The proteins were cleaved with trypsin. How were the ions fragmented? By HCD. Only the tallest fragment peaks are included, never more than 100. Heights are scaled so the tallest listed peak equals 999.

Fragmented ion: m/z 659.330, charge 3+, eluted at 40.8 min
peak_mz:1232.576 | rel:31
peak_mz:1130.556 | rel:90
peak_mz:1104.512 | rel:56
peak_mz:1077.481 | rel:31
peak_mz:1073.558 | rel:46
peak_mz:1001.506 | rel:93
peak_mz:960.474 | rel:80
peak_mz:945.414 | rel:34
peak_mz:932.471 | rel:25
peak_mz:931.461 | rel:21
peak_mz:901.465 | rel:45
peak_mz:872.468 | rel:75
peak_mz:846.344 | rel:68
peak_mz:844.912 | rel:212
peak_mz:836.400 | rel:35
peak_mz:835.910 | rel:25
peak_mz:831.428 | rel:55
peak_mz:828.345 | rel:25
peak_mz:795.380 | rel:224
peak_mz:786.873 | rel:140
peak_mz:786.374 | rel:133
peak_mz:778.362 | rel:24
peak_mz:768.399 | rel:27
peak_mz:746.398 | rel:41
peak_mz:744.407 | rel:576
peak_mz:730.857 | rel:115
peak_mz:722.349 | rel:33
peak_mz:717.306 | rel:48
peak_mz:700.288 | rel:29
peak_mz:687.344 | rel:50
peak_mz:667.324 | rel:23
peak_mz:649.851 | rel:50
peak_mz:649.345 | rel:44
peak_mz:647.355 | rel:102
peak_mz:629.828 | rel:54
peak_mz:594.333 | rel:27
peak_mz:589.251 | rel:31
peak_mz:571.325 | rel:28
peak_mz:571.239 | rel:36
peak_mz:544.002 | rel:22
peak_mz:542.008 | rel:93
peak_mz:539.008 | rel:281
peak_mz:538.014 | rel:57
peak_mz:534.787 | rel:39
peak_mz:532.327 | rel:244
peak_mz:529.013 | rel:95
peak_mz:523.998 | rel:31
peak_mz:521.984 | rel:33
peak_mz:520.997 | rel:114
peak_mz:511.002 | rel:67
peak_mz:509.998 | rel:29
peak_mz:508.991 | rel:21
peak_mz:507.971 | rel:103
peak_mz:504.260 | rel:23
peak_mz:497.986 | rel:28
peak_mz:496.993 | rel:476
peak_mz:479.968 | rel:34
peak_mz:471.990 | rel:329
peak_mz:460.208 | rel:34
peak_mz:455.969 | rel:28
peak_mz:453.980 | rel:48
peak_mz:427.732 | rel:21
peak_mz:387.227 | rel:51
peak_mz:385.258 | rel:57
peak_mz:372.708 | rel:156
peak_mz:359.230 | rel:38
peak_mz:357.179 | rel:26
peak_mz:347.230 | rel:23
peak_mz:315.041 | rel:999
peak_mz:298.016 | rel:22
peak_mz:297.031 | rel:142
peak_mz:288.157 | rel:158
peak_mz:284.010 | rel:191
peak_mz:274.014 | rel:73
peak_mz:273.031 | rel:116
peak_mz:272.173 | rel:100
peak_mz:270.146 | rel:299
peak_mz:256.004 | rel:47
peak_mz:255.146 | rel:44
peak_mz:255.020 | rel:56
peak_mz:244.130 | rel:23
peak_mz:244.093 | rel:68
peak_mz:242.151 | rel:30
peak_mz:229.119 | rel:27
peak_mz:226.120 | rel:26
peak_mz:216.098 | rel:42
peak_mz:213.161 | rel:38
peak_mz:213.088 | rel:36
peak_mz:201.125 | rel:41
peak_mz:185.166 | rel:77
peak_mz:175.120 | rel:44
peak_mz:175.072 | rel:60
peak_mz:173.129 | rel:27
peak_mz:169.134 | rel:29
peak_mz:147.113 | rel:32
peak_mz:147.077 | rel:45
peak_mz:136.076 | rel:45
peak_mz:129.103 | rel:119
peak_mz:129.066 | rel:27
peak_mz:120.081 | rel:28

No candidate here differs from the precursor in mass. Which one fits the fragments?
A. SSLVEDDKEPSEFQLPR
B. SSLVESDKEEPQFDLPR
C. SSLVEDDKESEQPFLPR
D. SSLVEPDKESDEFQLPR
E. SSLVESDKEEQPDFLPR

E fits best.

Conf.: secure
Peak annotations:
ion	m/z
imm(F)	120.081
a2	147.077
b2	175.072
y1	175.120
y2-17	255.146
b3-18	270.146
y2	272.173
b3	288.157
a4	359.230
y6(2+)	372.708
y3	385.258
b4	387.227
y7-18(2+)	427.732
internal-ESDK	460.208
y4	532.327
y10(2+)	629.828
y5	647.355
y11(2+)	687.344
y12-17(2+)	722.349
y12(2+)	730.857
y6	744.407
y13-18(2+)	786.374
y13-17(2+)	786.873
y13(2+)	795.380
y14-18(2+)	835.910
y14-17(2+)	836.400
y14(2+)	844.912
y7	872.468
y15(2+)	901.465
y8	1001.506
b10	1104.512
y9	1130.556
b11	1232.576